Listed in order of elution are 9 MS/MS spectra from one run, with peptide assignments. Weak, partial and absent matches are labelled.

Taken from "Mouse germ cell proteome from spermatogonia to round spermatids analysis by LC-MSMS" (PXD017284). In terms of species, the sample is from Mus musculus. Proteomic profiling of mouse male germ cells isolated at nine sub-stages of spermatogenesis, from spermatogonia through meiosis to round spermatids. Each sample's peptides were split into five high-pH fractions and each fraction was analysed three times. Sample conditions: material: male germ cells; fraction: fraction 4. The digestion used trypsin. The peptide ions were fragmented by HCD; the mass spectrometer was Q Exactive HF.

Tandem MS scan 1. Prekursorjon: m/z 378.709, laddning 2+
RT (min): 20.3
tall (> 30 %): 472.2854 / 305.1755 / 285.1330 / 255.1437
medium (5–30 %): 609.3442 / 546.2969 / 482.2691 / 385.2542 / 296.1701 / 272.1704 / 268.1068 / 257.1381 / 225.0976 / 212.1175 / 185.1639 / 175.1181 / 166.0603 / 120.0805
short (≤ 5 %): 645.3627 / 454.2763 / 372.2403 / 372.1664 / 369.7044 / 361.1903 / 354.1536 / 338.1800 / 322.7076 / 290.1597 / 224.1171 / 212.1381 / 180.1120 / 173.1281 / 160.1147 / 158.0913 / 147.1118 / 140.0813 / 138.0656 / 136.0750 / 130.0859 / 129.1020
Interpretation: GAWGPLR, medium
Assigned peaks:
175.1181	y1
385.2542	y3
372.1664	b4
158.0913	y1-NH3
354.1536	b4-H2O
369.7044	precursor-H2O^2

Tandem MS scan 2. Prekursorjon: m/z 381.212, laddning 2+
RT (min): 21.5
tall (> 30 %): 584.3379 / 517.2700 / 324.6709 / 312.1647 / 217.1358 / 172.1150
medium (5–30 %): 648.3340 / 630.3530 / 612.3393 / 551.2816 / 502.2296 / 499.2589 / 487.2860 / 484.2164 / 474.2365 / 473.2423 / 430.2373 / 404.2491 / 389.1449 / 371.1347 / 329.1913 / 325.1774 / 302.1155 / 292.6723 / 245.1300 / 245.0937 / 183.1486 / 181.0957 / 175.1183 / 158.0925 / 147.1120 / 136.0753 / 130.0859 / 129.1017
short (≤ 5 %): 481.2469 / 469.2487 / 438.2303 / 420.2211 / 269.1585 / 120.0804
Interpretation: LPM(ox)GSIK, high
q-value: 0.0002
From protein: Ubiquitin domain-containing protein UBFD1 (Ubfd1, Q78JW9)
Position in protein: 310-316
Assigned peaks:
147.1120	y1
404.2491	y4
551.2816	y5
648.3340	y6
324.6709	y6^2
502.2296	b5
129.1017	y1-H2O
130.0859	y1-NH3
487.2860	y5-CH4SO
584.3379	y6-CH4SO
292.6723	y6-CH4SO^2
438.2303	b5-CH4SO
484.2164	b5-H2O
183.1486	a2
474.2365	a5
302.1155	internal-PM(ox)G
389.1449	internal-PM(ox)GS
Further peaks fit a co-eluting peptide: MLSTPGR, 2+, precursor 381.20. Ions: y1 175.1183, b2 245.1300, y3 329.1913, y4 430.2373, y5 517.2700, y6 630.3530

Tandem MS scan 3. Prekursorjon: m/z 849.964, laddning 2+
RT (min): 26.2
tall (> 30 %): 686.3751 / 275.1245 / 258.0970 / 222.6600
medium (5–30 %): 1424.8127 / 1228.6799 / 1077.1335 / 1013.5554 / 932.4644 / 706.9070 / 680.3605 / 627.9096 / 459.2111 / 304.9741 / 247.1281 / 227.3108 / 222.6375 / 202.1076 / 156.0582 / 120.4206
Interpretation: HHPVTVQTIPQATAAK, low
Assigned peaks:
686.3751	y7
1228.6799	y12
1424.8127	y14
275.1245	b2
1013.5554	b9
247.1281	a2

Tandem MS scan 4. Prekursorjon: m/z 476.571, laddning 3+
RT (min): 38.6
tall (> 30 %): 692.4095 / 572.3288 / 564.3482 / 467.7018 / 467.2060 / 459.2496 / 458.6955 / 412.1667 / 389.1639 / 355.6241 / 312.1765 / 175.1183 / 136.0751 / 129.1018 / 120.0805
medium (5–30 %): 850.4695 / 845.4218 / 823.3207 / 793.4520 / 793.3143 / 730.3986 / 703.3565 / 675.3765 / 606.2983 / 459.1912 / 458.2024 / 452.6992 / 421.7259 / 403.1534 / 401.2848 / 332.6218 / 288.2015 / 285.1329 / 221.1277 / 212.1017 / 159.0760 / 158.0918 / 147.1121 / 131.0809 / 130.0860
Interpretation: KQYYDGTIFHR, high
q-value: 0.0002
From protein: RING-type E3 ubiquitin-protein ligase PPIL2 (Ppil2, Q9D787)
Position in protein: 313-323
Assigned peaks:
175.1183	y1
312.1765	y2
459.2496	y3
572.3288	y4
730.3986	y6
845.4218	y7
158.0918	y1-NH3
120.0805	b2-H2O^2
136.0751	immonium Y

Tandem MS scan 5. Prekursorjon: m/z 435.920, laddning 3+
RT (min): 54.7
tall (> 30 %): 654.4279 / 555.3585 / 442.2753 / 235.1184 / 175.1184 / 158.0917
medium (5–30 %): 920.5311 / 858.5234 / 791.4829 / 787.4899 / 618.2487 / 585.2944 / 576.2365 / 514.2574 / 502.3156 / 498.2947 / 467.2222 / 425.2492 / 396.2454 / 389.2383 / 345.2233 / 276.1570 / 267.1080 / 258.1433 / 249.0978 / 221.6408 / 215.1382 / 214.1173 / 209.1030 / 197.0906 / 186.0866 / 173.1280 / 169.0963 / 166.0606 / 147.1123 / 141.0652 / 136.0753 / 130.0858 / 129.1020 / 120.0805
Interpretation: VNPHAALTLLEK, high
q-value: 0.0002
From protein: Exocyst complex component 6 (Exoc6, Q8R313)
Position in protein: 748-759
Assigned peaks:
147.1123	y1
276.1570	y2
389.2383	y3
502.3156	y4
787.4899	y7
858.5234	y8
498.2947	y9^2
214.1173	b2
129.1020	y1-H2O
130.0858	y1-NH3
258.1433	y2-H2O
197.0906	b2-NH3

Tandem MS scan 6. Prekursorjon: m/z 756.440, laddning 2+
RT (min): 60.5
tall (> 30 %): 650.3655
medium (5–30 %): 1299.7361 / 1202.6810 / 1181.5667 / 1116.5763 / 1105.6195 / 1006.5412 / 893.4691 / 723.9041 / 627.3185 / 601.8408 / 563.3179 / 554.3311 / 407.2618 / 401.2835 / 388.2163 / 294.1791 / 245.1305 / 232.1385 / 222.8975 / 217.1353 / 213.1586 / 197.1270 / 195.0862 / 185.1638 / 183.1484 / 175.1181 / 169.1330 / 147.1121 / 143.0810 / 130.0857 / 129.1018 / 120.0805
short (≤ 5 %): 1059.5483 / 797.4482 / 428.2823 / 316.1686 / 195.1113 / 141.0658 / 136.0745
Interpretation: VLPPVIFKDENLK, high
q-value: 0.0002
From protein: Small ribosomal subunit protein mS22 (Mrps22, Q9CXW2)
Position in protein: 203-215
Assigned peaks:
147.1121	y1
893.4691	y7
1006.5412	y8
1105.6195	y9
1202.6810	y10
601.8408	y10^2
1299.7361	y11
650.3655	y11^2
213.1586	b2
407.2618	b4
129.1018	y1-H2O
130.0857	y1-NH3
185.1638	a2
169.1330	internal-PV-CO
195.1113	internal-PP
197.1270	internal-PV
294.1791	internal-PPV
554.3311	internal-PPVIF
120.0805	immonium F

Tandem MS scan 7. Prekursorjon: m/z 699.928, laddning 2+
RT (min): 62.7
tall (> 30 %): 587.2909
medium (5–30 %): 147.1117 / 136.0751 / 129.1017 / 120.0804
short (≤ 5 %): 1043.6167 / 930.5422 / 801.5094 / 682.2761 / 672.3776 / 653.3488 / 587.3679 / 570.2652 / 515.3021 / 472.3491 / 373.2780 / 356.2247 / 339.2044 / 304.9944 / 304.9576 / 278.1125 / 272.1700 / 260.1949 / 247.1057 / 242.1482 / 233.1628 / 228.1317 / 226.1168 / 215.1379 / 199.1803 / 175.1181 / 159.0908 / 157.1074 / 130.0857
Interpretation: LNKLEDTIVLIK, fairly high
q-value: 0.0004
From protein: Protein arginine N-methyltransferase 3 (Prmt3, Q922H1)
Position in protein: 296-307
Assigned peaks:
147.1117	y1
260.1949	y2
373.2780	y3
472.3491	y4
801.5094	y7
930.5422	y8
1043.6167	y9
228.1317	b2
356.2247	b3
129.1017	y1-H2O
130.0857	y1-NH3
339.2044	b3-NH3

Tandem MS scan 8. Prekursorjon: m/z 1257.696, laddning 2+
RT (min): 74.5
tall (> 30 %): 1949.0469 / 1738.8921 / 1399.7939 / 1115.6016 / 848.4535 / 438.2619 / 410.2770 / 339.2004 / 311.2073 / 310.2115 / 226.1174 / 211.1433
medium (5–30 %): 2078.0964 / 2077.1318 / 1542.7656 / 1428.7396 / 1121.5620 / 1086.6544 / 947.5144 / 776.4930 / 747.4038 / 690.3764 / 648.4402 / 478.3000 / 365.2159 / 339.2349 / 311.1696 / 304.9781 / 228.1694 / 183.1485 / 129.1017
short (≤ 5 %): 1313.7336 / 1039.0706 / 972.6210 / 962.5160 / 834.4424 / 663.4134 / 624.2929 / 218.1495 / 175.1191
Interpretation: GAPLVKPLPVNPTDPAVTGPDIFAK, high
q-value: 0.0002
From protein: Tyrosine-protein phosphatase non-receptor type 23 (Ptpn23, Q6PB44)
Position in protein: 335-359
Assigned peaks:
218.1495	y2
365.2159	y3
478.3000	y4
690.3764	y6
747.4038	y7
848.4535	y8
947.5144	y9
1115.6016	y11
1428.7396	y14
1542.7656	y15
1738.8921	y17
1949.0469	y19
2077.1318	y20
1039.0706	y20^2
226.1174	b3
339.2004	b4
438.2619	b5
663.4134	b7
776.4930	b8
972.6210	b10
1086.6544	b11
1399.7939	b14
129.1017	y1-H2O
311.2073	a4
410.2770	a5
183.1485	internal-PL-CO
211.1433	internal-PL
228.1694	internal-VK
310.2115	internal-PLV
311.1696	internal-PVN
339.2349	internal-KPL
624.2929	internal-PVNPTD
648.4402	internal-PLVKPL

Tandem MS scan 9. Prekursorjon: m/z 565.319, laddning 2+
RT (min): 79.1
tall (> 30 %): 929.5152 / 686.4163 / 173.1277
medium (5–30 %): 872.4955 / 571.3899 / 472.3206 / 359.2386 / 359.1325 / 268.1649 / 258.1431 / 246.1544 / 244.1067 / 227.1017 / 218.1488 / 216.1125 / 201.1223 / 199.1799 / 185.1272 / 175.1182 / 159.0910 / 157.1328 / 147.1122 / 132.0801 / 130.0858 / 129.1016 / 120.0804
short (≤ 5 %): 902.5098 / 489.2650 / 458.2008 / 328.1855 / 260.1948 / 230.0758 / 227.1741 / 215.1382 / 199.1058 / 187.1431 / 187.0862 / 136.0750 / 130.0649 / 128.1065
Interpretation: SLGWDVLLAR, high
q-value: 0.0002
From protein: Serine/threonine-protein kinase N1 (Pkn1, P70268)
Position in protein: 880-889
Assigned peaks:
175.1182	y1
246.1544	y2
359.2386	y3
472.3206	y4
571.3899	y5
686.4163	y6
872.4955	y7
929.5152	y8
201.1223	b2
258.1431	b3
173.1277	a2
157.1328	internal-LA-CO
185.1272	internal-LA
199.1799	internal-LL-CO
216.1125	internal-GW-CO
227.1741	internal-LL
244.1067	internal-GW
328.1855	internal-DVL
359.1325	internal-GWD
458.2008	internal-GWDV
159.0910	immonium W